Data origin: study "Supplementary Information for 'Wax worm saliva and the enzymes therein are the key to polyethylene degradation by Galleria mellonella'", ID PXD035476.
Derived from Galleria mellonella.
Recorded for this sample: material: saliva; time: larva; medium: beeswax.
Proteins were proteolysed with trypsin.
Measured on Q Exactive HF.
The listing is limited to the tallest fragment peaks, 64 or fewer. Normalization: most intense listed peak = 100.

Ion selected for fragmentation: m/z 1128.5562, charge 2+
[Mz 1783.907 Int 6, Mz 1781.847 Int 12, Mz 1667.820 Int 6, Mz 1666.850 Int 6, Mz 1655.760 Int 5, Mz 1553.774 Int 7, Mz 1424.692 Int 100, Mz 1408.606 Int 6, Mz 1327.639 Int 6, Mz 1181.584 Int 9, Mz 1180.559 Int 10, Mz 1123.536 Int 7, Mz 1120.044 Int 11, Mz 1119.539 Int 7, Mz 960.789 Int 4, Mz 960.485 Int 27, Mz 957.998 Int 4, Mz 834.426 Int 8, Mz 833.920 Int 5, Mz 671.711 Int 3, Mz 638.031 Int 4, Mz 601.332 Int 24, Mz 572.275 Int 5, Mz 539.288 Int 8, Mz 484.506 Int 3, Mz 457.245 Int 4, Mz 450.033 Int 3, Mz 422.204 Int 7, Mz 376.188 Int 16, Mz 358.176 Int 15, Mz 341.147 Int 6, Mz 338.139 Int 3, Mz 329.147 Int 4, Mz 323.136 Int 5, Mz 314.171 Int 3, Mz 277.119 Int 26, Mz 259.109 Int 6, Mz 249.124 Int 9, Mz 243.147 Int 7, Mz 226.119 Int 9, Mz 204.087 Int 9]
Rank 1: EFVVDNKPFGYPFDRPVTE
Assignment confidence: 0.99
Close rivals: none
Calculated mass: 2255.0899 Da | Share of listed intensity explained: 76% | Backbone bonds with an ion: 10 of 18 | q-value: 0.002 | Protein: Arylphorin-like (LOC113516215, A0ABM3N0F0) | Taxon: Galleria mellonella | Termini: one end was not made by the enzyme | Residues whose order the peaks leave open: E1-F2, N6-K7, P12-D14, R15-E19
Interpreted peaks:
[Mz 1783.907 Int 6 "unassigned", Mz 1781.847 Int 12 "y15", Mz 1667.820 Int 6 "unassigned", Mz 1666.850 Int 6 "y14", Mz 1655.760 Int 5 "b14", Mz 1553.774 Int 7 "unassigned", Mz 1424.692 Int 100 "y12", Mz 1408.606 Int 6 "unassigned", Mz 1327.639 Int 6 "y11", Mz 1181.584 Int 9 "unassigned", Mz 1180.559 Int 10 "y10", Mz 1123.536 Int 7 "y9", Mz 1120.044 Int 11 "p-NH3^2", Mz 1119.539 Int 7 "p-H2O^2", Mz 960.789 Int 4 "unassigned", Mz 960.485 Int 27 "y8", Mz 957.998 Int 4 "unassigned", Mz 834.426 Int 8 "y14^2 13C", Mz 833.920 Int 5 "y14^2", Mz 671.711 Int 3 "unassigned", Mz 638.031 Int 4 "unassigned", Mz 601.332 Int 24 "y5", Mz 572.275 Int 5 "b5-H2O", Mz 539.288 Int 8 "unassigned", Mz 484.506 Int 3 "unassigned", Mz 457.245 Int 4 "b4-H2O", Mz 450.033 Int 3 "unassigned", Mz 422.204 Int 7 "unassigned", Mz 376.188 Int 16 "b3", Mz 358.176 Int 15 "b3-H2O", Mz 341.147 Int 6 "unassigned", Mz 338.139 Int 3 "unassigned", Mz 329.147 Int 4 "VDN internal", Mz 323.136 Int 5 "unassigned", Mz 314.171 Int 3 "VVD internal", Mz 277.119 Int 26 "b2", Mz 259.109 Int 6 "b2-H2O", Mz 249.124 Int 9 "a2", Mz 243.147 Int 7 "NK internal", Mz 226.119 Int 9 "unassigned", Mz 204.087 Int 9 "unassigned"]